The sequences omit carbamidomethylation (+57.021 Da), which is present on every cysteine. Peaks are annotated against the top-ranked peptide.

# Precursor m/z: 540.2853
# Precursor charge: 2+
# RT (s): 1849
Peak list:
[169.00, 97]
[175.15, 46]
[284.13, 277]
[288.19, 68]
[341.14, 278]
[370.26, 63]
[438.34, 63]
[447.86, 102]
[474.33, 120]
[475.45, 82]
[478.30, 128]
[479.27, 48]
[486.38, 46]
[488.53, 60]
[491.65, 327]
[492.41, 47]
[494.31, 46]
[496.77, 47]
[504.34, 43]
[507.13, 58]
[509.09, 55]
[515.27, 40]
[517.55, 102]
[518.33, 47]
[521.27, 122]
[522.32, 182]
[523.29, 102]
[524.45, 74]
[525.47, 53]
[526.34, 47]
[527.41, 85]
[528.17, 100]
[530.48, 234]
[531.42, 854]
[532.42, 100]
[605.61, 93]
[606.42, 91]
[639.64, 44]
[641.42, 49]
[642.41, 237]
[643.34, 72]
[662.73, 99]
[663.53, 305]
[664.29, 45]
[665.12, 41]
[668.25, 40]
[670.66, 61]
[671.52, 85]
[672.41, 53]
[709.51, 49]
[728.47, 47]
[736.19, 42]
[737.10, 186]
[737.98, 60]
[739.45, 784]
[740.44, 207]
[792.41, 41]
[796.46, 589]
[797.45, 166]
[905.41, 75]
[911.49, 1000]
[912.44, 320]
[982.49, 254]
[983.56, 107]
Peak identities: 175.15 is y1, 288.19 is y2, 474.33 is y3, 642.41 is y5, 739.45 is y6, 370.26 is y6²⁺, 796.46 is y7, 911.49 is y8, 982.49 is y9, 491.65 is y9²⁺, 169.00 is b2, 284.13 is b3, 341.14 is b4, 438.34 is b5, 792.41 is b8, 905.41 is b9, 527.41 is y4-H2O, 531.42 is precursor-H2O²⁺, 643.34 is y5 M+1, 740.44 is y6 M+1, 797.45 is y7 M+1, 912.44 is y8 M+1, 983.56 is y9 M+1
Shortlist:
1) PADGPPAWLR 99%
PTMs: none
Calculated monoisotopic mass: 1078.5560 Da
Matched intensity: 65%
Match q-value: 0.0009
Source protein: Iron-dependent extradiol dioxygenase (hsaC, P9WNW7)
Location: 182-191
Taxon: Mycobacterium tuberculosis
Measured neutral mass: 1078.556 Da

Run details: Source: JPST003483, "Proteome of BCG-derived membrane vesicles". Organism of origin: Mycobacterium tuberculosis variant bovis BCG. The digest was prepared with trypsin. The instrument was LTQ Orbitrap Velos Pro. Expect fragment mass errors of up to 0.5 m/z.